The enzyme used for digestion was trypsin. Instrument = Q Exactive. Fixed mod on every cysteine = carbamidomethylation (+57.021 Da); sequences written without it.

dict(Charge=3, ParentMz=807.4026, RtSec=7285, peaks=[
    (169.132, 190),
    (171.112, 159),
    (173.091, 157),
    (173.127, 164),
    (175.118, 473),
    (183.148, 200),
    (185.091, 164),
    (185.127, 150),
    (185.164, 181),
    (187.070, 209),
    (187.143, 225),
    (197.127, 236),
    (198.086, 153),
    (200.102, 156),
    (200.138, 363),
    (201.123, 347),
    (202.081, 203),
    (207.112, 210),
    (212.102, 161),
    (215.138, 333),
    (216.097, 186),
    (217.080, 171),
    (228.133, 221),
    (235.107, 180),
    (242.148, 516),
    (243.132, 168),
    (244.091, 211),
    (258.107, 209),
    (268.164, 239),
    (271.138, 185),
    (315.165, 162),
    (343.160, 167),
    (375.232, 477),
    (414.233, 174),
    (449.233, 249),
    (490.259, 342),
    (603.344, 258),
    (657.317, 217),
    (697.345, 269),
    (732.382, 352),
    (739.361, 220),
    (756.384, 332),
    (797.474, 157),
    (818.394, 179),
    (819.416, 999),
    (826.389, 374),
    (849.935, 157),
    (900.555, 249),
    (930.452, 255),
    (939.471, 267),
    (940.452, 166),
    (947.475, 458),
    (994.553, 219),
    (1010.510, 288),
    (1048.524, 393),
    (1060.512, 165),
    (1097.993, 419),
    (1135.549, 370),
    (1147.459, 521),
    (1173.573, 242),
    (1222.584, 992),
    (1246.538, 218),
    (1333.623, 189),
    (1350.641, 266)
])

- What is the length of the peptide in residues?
  Residues: 22.

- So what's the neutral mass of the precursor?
  From (m/z − 1.00728) × 3 we get 2419.186 Da.

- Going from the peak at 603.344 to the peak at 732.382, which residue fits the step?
  Gap 129.038: glutamate (E), residue mass 129.043.

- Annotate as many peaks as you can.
  819.416 y7, 1222.584 y11, 242.148 internal LQ, 375.232 y3, 175.118 y1, 947.475 y8, 1048.524 y9, 826.389 b8-NH3, 1135.549 y10, 200.138 internal NI-CO, 732.382 y6, 201.123 internal SL, 490.259 y4, 215.138 internal TL, 756.384 b7, 1350.641 y12, 603.344 y5, 930.452 y8-NH3, 268.164 b3-H2O, 197.127 internal TL-H2O, 187.143 internal TL-CO, 228.133 internal NI, 739.361 b7-NH3, 657.317 b6, 244.091 internal EN, 258.107 internal QE, 202.081 internal SN, 1333.623 y12-NH3, 216.097 internal QS, 414.233 b4, 217.080 internal SE, 243.132 internal EI, 343.160 internal ENV, 173.127 internal SL-CO, 315.165 internal SNI, 173.091 b2, 198.086 internal QS-H2O

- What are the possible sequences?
  1) ATLQENVSNIQSSTQSEIDSLR, probability 0.99

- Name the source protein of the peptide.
  Uveal autoantigen with coiled-coil domains and ankyrin repeats (UACA, A0A671TN14), residues 786 to 807.

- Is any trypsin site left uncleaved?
  Zero missed sites.

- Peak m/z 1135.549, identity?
  m/z 1135.549: y10, the last 10 residues (STQSEIDSLR), charge 1+.